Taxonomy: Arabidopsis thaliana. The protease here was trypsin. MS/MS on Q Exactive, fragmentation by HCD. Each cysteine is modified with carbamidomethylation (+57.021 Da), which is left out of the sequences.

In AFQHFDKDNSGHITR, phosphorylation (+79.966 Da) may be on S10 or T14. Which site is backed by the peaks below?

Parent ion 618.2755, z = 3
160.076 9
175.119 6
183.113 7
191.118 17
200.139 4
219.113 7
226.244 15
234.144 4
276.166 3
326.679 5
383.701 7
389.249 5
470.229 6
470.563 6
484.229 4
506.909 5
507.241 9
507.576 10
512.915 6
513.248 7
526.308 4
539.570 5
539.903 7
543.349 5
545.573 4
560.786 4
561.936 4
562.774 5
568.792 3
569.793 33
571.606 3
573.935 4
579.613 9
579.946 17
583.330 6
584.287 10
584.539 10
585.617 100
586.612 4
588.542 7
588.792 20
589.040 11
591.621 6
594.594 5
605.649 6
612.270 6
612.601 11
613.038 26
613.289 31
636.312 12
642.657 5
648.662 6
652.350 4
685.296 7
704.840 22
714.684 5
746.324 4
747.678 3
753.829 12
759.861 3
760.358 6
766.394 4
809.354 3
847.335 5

The site is S10, that is, AFQHFDKDNS[+79.9663]GHITR. What is seen for y3 at 389.249, y4 at 526.308 and y5 at 583.330 fits S10 and does not fit T14.

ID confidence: 99%
Fragment matches: 175.12 [y1] | 191.12 [a2] | 219.11 [b2] | 276.17 [y2] | 326.68 [y6-H3PO4^2] | 383.70 [y7-H3PO4^2] | 389.25 [y3] | 484.23 [b4] | 526.31 [y4] | 545.57 [y13^3] | 562.77 [y10-H3PO4^2] | 583.33 [y5] | 585.62 [prec-H3PO4^3] | 594.59 [y14^3] | 612.27 [prec-H2O^3] | 612.60 [prec-NH3^3] | 613.29 [b5-H2O] | 636.31 [y11-H3PO4^2] | 652.35 [y6-H3PO4] | 685.30 [y11^2] | 704.84 [y12-H3PO4^2] | 746.32 [b6] | 753.83 [y12^2] | 766.39 [y7-H3PO4]